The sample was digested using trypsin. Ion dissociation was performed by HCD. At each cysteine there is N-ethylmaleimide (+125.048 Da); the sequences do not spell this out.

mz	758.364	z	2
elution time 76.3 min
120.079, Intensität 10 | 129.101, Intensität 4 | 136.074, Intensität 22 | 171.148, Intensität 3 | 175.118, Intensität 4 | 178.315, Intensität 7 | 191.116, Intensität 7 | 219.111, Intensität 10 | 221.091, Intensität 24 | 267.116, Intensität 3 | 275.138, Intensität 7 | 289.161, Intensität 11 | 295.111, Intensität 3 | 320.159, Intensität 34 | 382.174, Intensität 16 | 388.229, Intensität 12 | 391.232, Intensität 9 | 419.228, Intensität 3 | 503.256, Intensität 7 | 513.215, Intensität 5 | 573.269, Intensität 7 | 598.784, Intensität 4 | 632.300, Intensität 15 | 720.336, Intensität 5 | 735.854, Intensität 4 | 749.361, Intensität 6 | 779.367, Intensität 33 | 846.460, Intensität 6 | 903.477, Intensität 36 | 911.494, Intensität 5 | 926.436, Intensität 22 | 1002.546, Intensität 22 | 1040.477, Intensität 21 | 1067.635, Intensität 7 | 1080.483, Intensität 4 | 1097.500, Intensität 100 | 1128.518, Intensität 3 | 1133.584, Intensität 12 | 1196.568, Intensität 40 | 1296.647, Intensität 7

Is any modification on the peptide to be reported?
No, there is none to report.

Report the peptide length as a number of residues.
Peptide length = 14 residues.

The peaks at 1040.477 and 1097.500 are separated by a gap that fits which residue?
The two peaks differ by 57.023; this matches glycine (G), residue mass 57.021.

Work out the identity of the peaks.
120.079: F immonium
136.074: Y immonium
175.118: y1
221.091: b2
289.161: y3
320.159: b3
388.229: y4
391.232: a4
419.228: b4
503.256: y5
573.269: b6-NH3
598.784: y11(2+)
632.300: y6
720.336: b7-NH3
749.361: parent-H2O(2+)
779.367: y7
926.436: y8
1040.477: y9
1097.500: y10
1196.568: y11

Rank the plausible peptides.
YGVVGNFFEDVGGR [99%]

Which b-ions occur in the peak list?
b2, b3 and b4.

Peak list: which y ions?
y1, y3, y4, y5, y6, y7, y8, y9, y10 and y11.

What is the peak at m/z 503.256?
You are looking at y5 at m/z 503.256, which corresponds to the last 5 residues (DVGGR), charge 1+.